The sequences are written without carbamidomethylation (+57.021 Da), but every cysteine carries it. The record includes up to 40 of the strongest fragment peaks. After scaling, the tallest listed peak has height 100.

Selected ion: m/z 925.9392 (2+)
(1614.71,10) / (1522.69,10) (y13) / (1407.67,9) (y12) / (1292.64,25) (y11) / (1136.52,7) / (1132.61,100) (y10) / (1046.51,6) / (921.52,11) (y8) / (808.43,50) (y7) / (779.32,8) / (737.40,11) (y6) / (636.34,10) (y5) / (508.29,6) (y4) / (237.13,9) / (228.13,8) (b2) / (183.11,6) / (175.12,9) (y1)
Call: LNTDDCPNIATQYGIR
Certainty: 99%
Not ruled out: nothing close
Modified residues: only the fixed ones; Molecular formula: C77H123N23O28S; Error: +0.5 ppm; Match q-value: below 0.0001; Precursor neutral mass: 1849.864 Da; Residues whose order the peaks leave open: L1-N2, P7-N8, Y13-I15

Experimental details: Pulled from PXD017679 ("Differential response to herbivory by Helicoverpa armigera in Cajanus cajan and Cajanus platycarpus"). The sample is from Cajanus cajan. The sample: material: leaf. Protease used: trypsin. What were the spectra measured on? Q Exactive HF.